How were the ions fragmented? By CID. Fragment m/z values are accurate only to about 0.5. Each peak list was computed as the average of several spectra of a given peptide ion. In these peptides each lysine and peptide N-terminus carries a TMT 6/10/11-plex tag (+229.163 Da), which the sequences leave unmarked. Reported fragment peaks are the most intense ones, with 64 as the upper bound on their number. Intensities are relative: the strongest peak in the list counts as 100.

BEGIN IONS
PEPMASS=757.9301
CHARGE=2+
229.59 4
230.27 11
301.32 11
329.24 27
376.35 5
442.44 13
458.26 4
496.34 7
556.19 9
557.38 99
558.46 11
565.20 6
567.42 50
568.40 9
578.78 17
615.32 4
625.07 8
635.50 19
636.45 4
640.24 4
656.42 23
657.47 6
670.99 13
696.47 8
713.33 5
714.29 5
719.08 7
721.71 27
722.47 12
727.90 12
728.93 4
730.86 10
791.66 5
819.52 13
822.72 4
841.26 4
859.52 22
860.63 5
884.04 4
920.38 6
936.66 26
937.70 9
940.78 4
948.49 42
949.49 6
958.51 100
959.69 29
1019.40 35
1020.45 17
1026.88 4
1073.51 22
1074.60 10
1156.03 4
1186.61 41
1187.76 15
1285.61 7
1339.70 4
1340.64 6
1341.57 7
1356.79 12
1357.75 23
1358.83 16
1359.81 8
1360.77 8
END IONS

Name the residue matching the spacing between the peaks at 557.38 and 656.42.
Observed 99.04, residue mass 99.07, matched to valine (V).

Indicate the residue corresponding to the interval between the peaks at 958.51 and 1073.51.
Observed difference: 115.00. Matching residue: aspartate (D). Residue mass: 115.03.

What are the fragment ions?
a1 301.32; b1 329.24; b2 442.44; y4 496.34; b3 557.38; b3 isotope 558.46; y5 567.42; y5 isotope 568.40; b8(2+) 578.78; b9(2+) 635.50; b4 656.42; b4 isotope 657.47; b10(2+) 670.99; y6 696.47; b5 819.52; y7 859.52; y7 isotope 860.63; b6 948.49; b6 isotope 949.49; y8 958.51; y8 isotope 959.69; b7 1019.40; b7 isotope 1020.45; y9 1073.51; y9 isotope 1074.60; y10 1186.61; y10 isotope 1187.76; b10 1340.64

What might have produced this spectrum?
VLDVYEAHLAR
Est. probability: 99%
Alternative assignments: none